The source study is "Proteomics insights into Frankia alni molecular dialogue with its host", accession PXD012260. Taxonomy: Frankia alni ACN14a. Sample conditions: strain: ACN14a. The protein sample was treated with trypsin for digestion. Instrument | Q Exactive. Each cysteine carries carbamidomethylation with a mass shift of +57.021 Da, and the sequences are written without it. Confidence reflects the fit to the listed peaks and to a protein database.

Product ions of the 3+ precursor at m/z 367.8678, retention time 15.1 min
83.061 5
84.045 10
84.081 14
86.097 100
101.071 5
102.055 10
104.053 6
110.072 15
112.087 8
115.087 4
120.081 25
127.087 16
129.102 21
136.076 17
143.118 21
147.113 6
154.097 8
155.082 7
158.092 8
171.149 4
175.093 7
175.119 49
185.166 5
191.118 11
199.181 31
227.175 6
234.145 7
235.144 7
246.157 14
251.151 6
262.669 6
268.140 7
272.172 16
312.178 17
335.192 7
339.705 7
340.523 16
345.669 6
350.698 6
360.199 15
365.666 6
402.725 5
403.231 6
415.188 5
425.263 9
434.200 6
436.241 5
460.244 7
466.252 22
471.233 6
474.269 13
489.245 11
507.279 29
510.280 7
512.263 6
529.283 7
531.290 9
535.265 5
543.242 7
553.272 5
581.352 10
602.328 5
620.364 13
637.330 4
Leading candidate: IKEELENAR
Confidence: very strong
Theoretical neutral mass: 1100.5826 Da
Share of listed intensity explained: 33%
Backbone bonds with an ion: 5 of 8
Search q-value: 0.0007
Protein: Chaperone protein ClpB (clpB, Q0RBC0)
Residues: 477-485
Protein's organism: Frankia alni
Neutral mass: 1100.582 Da
Stretches of unproven order: I1-E4
Annotated peaks: Imm-E-H2O at 84.045, Imm-K-NH3 at 84.081, Imm-L/I at 86.097, Imm-E at 102.055, Imm-R-NH3 at 112.087, y1-NH3+ at 158.092, y1+ at 175.119, y2+ at 246.157, y3+ at 360.199, y4-H2O+ at 471.233, y4+ at 489.245, y5+ at 602.328